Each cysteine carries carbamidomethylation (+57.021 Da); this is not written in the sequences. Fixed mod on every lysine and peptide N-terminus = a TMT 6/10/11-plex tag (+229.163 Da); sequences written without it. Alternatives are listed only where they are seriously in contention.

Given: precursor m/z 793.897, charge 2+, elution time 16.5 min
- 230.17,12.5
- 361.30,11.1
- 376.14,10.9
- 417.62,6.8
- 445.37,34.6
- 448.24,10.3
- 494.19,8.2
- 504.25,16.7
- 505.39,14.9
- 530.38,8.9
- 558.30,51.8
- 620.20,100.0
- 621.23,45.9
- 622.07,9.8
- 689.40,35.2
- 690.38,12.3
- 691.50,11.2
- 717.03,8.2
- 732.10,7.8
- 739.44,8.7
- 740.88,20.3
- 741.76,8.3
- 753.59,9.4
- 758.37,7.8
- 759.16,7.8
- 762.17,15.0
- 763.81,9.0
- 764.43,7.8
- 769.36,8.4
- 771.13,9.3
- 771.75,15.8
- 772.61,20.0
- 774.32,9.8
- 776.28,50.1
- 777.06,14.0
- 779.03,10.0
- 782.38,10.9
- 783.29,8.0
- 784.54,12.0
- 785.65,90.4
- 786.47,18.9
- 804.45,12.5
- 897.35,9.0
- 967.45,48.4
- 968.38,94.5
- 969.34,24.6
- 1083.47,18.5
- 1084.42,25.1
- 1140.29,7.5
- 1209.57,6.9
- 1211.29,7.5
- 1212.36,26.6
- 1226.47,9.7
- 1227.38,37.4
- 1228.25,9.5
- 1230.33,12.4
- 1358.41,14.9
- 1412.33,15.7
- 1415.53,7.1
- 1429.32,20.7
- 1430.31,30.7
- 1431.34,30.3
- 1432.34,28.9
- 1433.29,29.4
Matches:
  MSGDYNGEQK - almost certain
Modified residues: only the fixed ones
Formula: C61[13C]8H109N15[15N]2O23S
Explained intensity: 30%
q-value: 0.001
Source protein: Inactive phospholipase C-like protein 1 (Plcl1, Q3USB7)
Measured neutral mass: 1585.779 Da
Fragment annotation:
620.20: b(4)
785.65: prec-NH3++
967.45: y(6)
621.23: b(4) isotope
1083.47: b(8)
504.25: y(2)
804.45: y(5)
361.30: b(1)
376.14: y(1)
448.24: b(2)
1226.47: y(9)
897.35: b(6)
1211.29: b(9)
1209.57: y(9)-NH3

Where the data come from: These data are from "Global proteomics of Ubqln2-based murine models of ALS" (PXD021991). The study covers Homo sapiens and Mus musculus. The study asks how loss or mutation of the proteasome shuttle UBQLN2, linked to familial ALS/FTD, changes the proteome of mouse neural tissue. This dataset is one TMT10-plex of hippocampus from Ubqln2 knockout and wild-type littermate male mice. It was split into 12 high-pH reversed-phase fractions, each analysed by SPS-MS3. Sample details: material: hippocampus; tmt channels: Ubqln2 knockout and wild type littermates mixed; method: TMT10-plex SPS-MS3, Orbitrap Fusion; fraction: 1. The digestion used trypsin. Fragmentation | CID. The fragment scans are low resolution (about ±0.5 m/z).